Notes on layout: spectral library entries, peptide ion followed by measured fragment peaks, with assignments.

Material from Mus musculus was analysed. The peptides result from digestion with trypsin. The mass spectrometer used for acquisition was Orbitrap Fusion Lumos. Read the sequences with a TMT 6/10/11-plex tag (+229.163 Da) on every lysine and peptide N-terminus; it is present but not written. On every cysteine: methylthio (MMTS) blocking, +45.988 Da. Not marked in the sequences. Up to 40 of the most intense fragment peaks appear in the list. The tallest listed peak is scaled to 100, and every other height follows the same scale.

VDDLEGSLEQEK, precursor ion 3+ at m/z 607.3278
102.055	22	E immonium
110.071	28	?
178.326	10	?
230.170	32	cleaved tag
240.097	18	?
241.081	9	?
243.133	12	int. LE
308.186	17	y3-H2O++
376.275	100	y1+
401.213	16	?
444.265	10	b2+
464.234	12	?
487.307	16	y2-H2O+
505.317	98	y2+
549.296	8	?
559.292	84	b3+
563.293	22	?
598.812	13	?
615.366	8	y3-H2O+
616.350	38	y3-NH3+
633.376	92	y3+
672.376	89	b4+
727.382	16	?
744.408	24	y4-H2O+
745.394	9	y4-NH3+
759.407	8	?
762.418	68	y4+
773.423	9	a5+
801.418	54	b5+
858.439	53	b6+
875.502	11	y5+
917.476	23	a7+
927.460	98	b7-H2O+
945.471	94	b7+
987.518	23	?
988.521	37	?
1030.559	8	a8+
1040.545	9	b8-H2O+
1058.555	20	b8+
1187.597	18	b9+
Est. probability: 99%

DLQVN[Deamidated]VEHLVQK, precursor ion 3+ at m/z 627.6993
102.055	15	E immonium
110.071	61	H immonium
120.081	22	?
136.076	9	?
175.119	9	?
178.326	22	?
201.123	9	?
230.170	100	cleaved tag
246.156	10	?
248.181	10	?
249.052	23	?
276.658	15	?
319.203	16	?
333.200	19	?
376.275	59	y1+
389.742	23	?
427.276	12	y5++
473.273	16	?
487.307	19	y2-NH3+
504.334	37	y2+
505.318	10	?
506.774	24	?
518.271	9	?
523.318	9	?
569.312	9	b3-NH3+
569.793	11	?
570.839	18	?
578.866	22	?
583.305	36	b8++
586.339	19	b3+
603.402	56	y3+
614.372	10	?
639.846	14	b9++
665.390	8	?
716.487	34	y4+
737.946	9	?
738.450	10	?
800.434	40	b5+
899.503	19	b6+
1028.545	63	b7+
Est. probability: 98%

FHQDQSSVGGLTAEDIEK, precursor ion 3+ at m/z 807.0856
178.325	14	?
230.170	43	cleaved tag
376.275	42	y1+
377.238	8	b1+
379.194	22	b4++
387.708	8	?
429.226	13	?
443.224	35	b5++
477.734	17	b6-H2O++
486.740	23	b6++
505.318	45	y2+
512.245	34	?
514.296	25	b2+
521.250	51	b7-H2O++
530.255	21	b7++
565.792	9	?
570.785	13	b8-H2O++
608.301	16	b9++
618.402	35	y3+
636.812	27	b10++
642.355	12	b3+
653.335	12	?
653.836	13	?
733.429	34	y4+
734.872	9	b12-H2O++
757.382	29	b4+
764.401	38	?
764.736	100	?
781.061	8	?
785.734	21	?
786.068	84	?
862.471	31	y5+
885.441	10	b5+
933.508	31	y6+
1034.555	28	y7+
1041.494	9	b7-H2O+
1059.505	10	b7+
1067.536	13	?
1261.682	17	y10+
1272.614	9	b10+
Est. probability: 99%

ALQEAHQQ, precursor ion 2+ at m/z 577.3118
110.071	44	H immonium
149.045	5	?
167.055	5	?
221.084	9	?
230.170	14	cleaved tag
239.095	14	?
241.082	11	?
257.124	27	y2-H2O+
258.108	22	y2-NH3+
266.124	9	int. HQ
275.135	5	y2+
285.009	5	?
299.062	15	?
301.207	10	b1+
303.020	5	?
344.976	6	?
355.070	21	?
377.156	6	?
412.193	12	y3+
414.291	10	b2+
418.995	10	?
426.250	23	?
428.798	6	?
440.247	31	b6++
448.761	34	?
490.279	8	?
504.277	28	b7++
513.282	6	?
528.258	11	?
528.333	16	?
537.338	6	?
542.349	19	b3+
568.309	5	p-H2O++
568.798	27	p-NH3++
643.397	12	a4+
671.392	72	b4+
714.434	12	a5+
742.429	100	b5+
851.492	15	a6+
879.487	21	b6+
Est. probability: 99%

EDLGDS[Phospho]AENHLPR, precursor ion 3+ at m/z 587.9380
110.071	17	H immonium
175.119	11	y1+
178.323	5	?
228.097	5	?
230.170	9	cleaved tag
255.145	5	y2-NH3+
261.661	13	y4++
272.171	43	y2+
301.656	11	?
310.169	5	y5-NH3++
318.682	10	y5++
359.212	4	b1+
376.275	5	?
385.255	26	y3+
418.722	4	y7++
436.221	41	?
450.218	4	?
453.233	7	y8-H3PO4++
474.239	30	b2+
510.746	5	y9-H3PO4++
522.314	18	y4+
543.600	6	?
549.275	15	?
549.604	37	?
555.279	100	p-H3PO4+++
561.282	5	?
617.781	8	?
626.293	10	?
636.357	22	y5+
640.291	12	b10-H3PO4++
644.345	21	b4+
696.832	4	b11-H3PO4++
759.372	15	b5+
765.400	13	y6+
828.393	13	b6-H3PO4+
871.435	5	?
899.430	12	b7-H3PO4+
1028.472	14	b8-H3PO4+
1077.506	6	y10-H3PO4+
1142.515	23	b9-H3PO4+
Est. probability: 99%